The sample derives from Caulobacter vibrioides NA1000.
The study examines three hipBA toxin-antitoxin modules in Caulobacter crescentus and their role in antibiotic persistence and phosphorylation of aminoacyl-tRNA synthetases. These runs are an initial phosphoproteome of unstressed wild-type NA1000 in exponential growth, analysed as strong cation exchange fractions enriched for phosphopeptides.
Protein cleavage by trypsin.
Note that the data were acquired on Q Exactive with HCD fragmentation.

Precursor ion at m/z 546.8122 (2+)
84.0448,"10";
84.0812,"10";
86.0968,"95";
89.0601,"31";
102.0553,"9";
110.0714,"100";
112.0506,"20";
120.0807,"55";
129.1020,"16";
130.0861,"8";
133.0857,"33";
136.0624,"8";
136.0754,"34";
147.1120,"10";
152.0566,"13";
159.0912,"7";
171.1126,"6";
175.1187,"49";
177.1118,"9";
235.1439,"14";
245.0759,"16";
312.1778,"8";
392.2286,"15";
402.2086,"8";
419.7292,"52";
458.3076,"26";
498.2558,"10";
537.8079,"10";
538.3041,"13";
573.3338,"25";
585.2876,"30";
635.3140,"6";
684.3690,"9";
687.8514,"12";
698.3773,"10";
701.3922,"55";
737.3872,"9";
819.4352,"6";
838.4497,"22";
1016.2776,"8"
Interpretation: [+27.9949]-LLHQDLAVR
Estimated confidence: 0.80
Next best: -
Peaks accounted for:
mz,ion
84.0448,Imm-Q-NH3
86.0968,Imm-L/I
110.0714,Imm-H
171.1126,int. AV
175.1187,y1
392.2286,b3
419.7292,y7++
458.3076,y4
537.8079,precursor-H2O++
573.3338,y5
635.3140,b5
684.3690,y6-NH3
701.3922,y6
819.4352,b7
838.4497,y7